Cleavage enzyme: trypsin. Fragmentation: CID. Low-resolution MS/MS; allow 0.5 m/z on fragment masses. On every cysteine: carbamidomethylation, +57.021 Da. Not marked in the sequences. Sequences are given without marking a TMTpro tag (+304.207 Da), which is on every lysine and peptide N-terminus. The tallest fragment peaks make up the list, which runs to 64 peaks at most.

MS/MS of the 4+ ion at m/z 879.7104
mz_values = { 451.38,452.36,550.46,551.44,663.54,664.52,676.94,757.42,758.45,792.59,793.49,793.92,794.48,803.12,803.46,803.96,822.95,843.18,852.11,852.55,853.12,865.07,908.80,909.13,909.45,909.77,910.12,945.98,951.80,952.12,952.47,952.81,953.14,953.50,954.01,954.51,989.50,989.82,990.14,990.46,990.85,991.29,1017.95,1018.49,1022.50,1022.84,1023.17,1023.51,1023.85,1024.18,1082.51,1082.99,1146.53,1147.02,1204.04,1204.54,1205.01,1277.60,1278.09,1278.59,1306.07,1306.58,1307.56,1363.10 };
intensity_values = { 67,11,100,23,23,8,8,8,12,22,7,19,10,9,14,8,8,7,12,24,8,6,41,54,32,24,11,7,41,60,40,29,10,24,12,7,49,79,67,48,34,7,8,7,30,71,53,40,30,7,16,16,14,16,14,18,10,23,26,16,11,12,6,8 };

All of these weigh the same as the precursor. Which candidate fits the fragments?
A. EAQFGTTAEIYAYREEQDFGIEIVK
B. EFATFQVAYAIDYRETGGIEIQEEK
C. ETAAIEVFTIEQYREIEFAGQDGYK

It's A: EAQFGTTAEIYAYREEQDFGIEIVK. b and y ions with a match: 14 for A, 3 for B and 4 for C.

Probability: 99%
Assignments: {"y(1)": 451.38, "y(1) iso1": 452.36, "y(2)": 550.46, "y(2) iso1": 551.44, "y(3)": 663.54, "y(3) iso1": 664.52, "y(4)": 792.59, "y(4) iso1": 793.49, "b(12)^2": 793.92, "y(17)^3": 803.12, "b(15)^2": 1017.95, "b(16)^2 or y(15)^2": 1082.51, "b(17)^2": 1147.02, "b(18)^2": 1204.54, "b(19)^2": 1278.09, "b(20)^2": 1306.58, "b(21)^2": 1363.10}